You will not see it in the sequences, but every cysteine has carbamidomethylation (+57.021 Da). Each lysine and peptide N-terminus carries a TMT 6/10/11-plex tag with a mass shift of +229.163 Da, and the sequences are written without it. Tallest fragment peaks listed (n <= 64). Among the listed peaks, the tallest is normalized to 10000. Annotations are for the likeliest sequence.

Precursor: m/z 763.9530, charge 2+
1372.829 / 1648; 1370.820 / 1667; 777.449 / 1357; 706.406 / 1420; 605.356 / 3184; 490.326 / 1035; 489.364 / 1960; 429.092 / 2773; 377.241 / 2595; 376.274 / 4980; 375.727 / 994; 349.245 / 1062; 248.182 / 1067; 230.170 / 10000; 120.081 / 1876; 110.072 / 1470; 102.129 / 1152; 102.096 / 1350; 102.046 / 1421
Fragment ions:
120.08	Imm-F
230.17	tag ion
349.25	a1
376.27	y1
377.24	b1
489.36	y2
490.33	b2
605.36	b3
706.41	b4
777.45	b5
Putative IDs:
1. FLDTAFNLK, confident
Mods: only the fixed ones; Molecular formula: C67[13C]8H117N13[15N]2O18; Calculated monoisotopic mass: 1525.8910 Da; Precursor error: +0.3 ppm; Backbone bonds with an ion: 7 of 8; From protein: 2-oxoglutarate dehydrogenase-like, mitochondrial (Ogdhl, D3ZQD3); Position in protein: 995-1003

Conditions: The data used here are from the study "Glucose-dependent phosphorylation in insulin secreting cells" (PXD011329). Species sampled: Rattus norvegicus. Sample conditions: strain: INS-1E; material: cell lysate; medium: Krebs-Ringer bicarbonate HEPES buffer; multiplexed conditions: high glucose 16.7 mM and low glucose 2.5 mM at 5, 30 and 60 min. Digestion of the proteins employed trypsin. Recorded on LTQ Orbitrap Elite.